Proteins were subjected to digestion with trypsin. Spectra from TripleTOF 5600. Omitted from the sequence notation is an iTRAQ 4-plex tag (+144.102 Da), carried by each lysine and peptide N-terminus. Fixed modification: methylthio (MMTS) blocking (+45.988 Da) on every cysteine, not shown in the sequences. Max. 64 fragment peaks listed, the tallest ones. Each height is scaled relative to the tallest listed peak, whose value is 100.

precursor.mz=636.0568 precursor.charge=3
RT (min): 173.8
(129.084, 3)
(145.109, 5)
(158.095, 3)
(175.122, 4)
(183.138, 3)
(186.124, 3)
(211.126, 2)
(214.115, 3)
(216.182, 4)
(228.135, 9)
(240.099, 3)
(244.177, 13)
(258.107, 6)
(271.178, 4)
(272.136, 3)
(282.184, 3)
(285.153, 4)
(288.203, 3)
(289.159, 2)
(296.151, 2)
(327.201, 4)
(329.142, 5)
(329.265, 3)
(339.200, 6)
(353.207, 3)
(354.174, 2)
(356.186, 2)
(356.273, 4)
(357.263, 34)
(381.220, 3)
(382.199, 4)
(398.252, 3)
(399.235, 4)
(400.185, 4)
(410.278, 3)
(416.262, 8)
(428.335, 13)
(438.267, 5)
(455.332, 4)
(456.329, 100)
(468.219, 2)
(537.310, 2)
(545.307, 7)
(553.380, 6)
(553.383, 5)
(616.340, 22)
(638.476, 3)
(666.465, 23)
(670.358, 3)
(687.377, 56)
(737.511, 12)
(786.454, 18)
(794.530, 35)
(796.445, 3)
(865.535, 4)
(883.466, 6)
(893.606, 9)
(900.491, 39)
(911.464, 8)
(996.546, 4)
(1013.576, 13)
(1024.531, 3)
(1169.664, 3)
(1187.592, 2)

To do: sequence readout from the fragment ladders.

Converting the precursor at m/z 636.0568 (3+) to neutral mass gives 1905.149 Da.

y series read C-terminus first; origin at water plus a proton (19.018):
y1 175.122: +156.104 = R
y2 288.203: +113.081 = L/I
y3 416.262: +128.059 = Q
y4 545.307: +129.045 = E
y5 616.340: +71.033 = A
y6 687.377: +71.037 = A
y7 786.454: +99.077 = V
y8 900.491: +114.037 = N
y9 1013.576: +113.085 = L/I
y? 1169.664: +156.088 = a mass that would fit R, or G + V
What is left from the last y ion to MH+: 736.49 = an unread stretch

b ions: N-terminus first, starting mass one proton (1.007):
b1 244.177: +243.170 = V with the terminal +144.10
b2 357.263: +113.086 = L/I
b3 456.329: +99.066 = V
b4 553.383: +97.054 = P
b5 666.465: +113.082 = L/I
b6 737.511: +71.046 = A
b7 794.530: +57.019 = G
b8 893.606: +99.076 = V

Assigned peptide VLVPLAGVINVAAEQIR, theoretical mass 1905.153 Da. Note that the steps do not separate L from I.

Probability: 0.99
Matched peaks: 175.122 is y1; 288.203 is y2; 416.262 is y3; 545.307 is y4; 616.340 is y5; 687.377 is y6; 786.454 is y7; 900.491 is y8; 1013.576 is y9; 1169.664 is y11; 244.177 is b1; 357.263 is b2; 456.329 is b3; 553.383 is b4; 666.465 is b5; 737.511 is b6; 794.530 is b7; 893.606 is b8; 158.095 is y1-NH3; 271.178 is y2-NH3; 398.252 is y3-H2O; 399.235 is y3-NH3; 670.358 is y6-NH3; 883.466 is y8-NH3; 996.546 is y9-NH3; 216.182 is a1; 329.265 is a2; 428.335 is a3; 638.476 is a5; 228.135 is internal-IN; 240.099 is internal-EQ-H2O; 258.107 is internal-EQ; 282.184 is internal-PLA; 327.201 is internal-VIN; 339.200 is internal-PLAG; 400.185 is internal-AAEQ; 145.109 is intact tag